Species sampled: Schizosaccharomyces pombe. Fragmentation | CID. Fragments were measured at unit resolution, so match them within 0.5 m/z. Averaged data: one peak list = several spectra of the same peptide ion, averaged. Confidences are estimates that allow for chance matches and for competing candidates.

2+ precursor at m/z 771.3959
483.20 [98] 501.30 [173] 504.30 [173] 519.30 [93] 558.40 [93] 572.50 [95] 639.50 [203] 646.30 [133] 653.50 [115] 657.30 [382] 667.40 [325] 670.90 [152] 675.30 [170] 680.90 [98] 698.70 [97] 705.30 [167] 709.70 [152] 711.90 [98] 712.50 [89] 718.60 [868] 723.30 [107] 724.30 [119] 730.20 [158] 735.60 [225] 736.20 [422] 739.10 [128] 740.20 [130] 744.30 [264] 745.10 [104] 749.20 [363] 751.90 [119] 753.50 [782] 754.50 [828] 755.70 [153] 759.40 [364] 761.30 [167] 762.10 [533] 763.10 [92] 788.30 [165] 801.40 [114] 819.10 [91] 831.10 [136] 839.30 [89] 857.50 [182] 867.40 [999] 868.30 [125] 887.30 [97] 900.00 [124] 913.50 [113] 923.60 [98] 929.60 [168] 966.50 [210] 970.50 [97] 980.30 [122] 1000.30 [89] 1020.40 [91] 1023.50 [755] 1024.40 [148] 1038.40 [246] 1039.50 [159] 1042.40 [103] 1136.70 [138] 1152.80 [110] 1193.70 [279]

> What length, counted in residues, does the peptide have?
Number of residues: 15.

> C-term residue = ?
Lysine, i.e. K.

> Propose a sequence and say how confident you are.
1. GGSFGLGVLSYDIEK (confident, 99%)

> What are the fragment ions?
867.40 [y(7)], 754.50 [y(6)], 1023.50 [y(9)], 762.10 [prec-H2O^2+], 657.30 [b(8)-H2O], 667.40 [y(5)], 1193.70 [y(11)], 1038.40 [b(11)], 966.50 [y(8)], 857.50 [b(10)-H2O], 504.30 [y(4)], 501.30 [b(6)-H2O], 675.30 [b(8)], 788.30 [b(9)], 1039.50 [b(11) M+1], 670.90 [y(12)^2+], 1024.40 [y(9) M+1], 1136.70 [y(10)], 868.30 [y(7) M+1], 519.30 [b(6)], 1020.40 [b(11)-H2O]

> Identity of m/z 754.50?
Peak m/z 754.50 -> y(6): the last 6 residues (SYDIEK), charge 1+.

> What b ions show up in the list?
b6, b8, b9 and b11.